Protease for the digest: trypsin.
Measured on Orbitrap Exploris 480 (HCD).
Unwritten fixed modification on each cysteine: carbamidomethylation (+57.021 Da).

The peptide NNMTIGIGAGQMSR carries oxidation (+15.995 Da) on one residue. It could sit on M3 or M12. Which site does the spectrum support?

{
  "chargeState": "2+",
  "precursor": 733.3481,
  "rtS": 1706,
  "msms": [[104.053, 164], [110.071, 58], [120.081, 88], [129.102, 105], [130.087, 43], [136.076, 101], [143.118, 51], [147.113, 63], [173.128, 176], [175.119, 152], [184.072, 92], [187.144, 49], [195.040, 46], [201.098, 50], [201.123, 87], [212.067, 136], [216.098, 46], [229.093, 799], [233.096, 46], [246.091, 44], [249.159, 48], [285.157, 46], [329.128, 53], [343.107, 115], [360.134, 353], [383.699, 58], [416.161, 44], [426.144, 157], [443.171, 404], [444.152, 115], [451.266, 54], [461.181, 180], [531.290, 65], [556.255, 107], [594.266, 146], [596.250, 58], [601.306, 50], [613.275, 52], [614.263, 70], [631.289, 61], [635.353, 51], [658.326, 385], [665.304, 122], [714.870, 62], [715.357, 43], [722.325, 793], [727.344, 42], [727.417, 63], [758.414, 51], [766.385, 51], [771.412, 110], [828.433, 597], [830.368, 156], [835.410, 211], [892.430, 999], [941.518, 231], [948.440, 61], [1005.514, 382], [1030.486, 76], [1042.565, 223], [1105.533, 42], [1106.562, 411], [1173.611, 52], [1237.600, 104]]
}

The modification is assigned to M12: NNMTIGIGAGQM[Oxidation]SR. y7 at 722.325, y9 at 892.430 and y11 at 1106.562 will fit M12 but will not fit M3.

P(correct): 99%
Fragment matches:
| m/z | ion |
|---|---|
| 104.053 | Imm-M |
| 175.119 | y1 |
| 201.098 | a2 |
| 212.067 | b2-NH3 |
| 229.093 | b2 |
| 233.096 | internal-MT |
| 246.091 | internal-NM |
| 343.107 | b3-NH3 |
| 360.134 | b3 |
| 443.171 | b4-H2O |
| 444.152 | b4-NH3 |
| 461.181 | b4 |
| 556.255 | b5-H2O |
| 594.266 | y5 |
| 601.306 | y6-CH4SO |
| 613.275 | b6-H2O |
| 614.263 | b6-NH3 |
| 631.289 | b6 |
| 658.326 | y7-CH4SO |
| 665.304 | y6 |
| 722.325 | y7 |
| 727.344 | b7-NH3 |
| 771.412 | y8-CH4SO |
| 828.433 | y9-CH4SO |
| 835.410 | y8 |
| 892.430 | y9 |
| 941.518 | y10-CH4SO |
| 1005.514 | y10 |
| 1042.565 | y11-CH4SO |
| 1106.562 | y11 |
| 1173.611 | y12-CH4SO |
| 1237.600 | y12 |